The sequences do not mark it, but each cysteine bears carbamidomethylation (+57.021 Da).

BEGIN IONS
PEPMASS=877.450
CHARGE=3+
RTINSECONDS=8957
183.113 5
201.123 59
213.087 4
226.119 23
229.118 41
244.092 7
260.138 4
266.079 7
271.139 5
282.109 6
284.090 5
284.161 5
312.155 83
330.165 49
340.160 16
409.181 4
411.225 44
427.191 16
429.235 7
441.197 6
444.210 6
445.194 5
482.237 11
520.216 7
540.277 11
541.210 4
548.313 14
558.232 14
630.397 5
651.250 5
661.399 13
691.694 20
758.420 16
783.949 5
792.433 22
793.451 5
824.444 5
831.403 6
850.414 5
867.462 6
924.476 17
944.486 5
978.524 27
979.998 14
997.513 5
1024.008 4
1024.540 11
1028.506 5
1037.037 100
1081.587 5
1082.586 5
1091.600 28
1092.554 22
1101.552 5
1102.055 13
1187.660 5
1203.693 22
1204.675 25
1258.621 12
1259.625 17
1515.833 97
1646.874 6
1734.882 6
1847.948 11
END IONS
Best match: DLTVEPQNSMPDVIIWMLSGTKR [99%]
Monoisotopic mass: 2629.3244 Da; Explained intensity: 76%; Bonds covered: 14 of 22; Protein match: C2 domain-containing protein (NEMVEDRAFT_v1g50268, A7SHC0); Protein's organism: Nematostella vectensis; Observed mass: 2629.328 Da; Residues the ladder does not order: D1-L2, P6-Q7, P11-V13, S19-R23
Fragment ions:
y18++	1037.037
y13	1515.833
b3-H2O	312.155
a2	201.123
b3	330.165
b4-H2O	411.225
b2	229.118
y9	1091.600
y8	978.524
y10	1204.675
PQ internal	226.119
y7	792.433
y19-H2O++	1092.554
y16++	924.476
PQNS internal	427.191
y13++	758.420
PQN internal	340.160
y5	548.313
y17-NH3++	979.998
PQNSM internal	558.232
y19++ iso1	1102.055
y6	661.399
y16	1847.948
b4	429.235
y15++	867.462
y14	1646.874
y10-NH3	1187.660
y19++	1101.552
PD internal	213.087

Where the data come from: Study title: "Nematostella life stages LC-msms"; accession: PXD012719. Material from Nematostella vectensis was analysed. Digestion enzyme: trypsin. Instrument and fragmentation method: Q Exactive, HCD.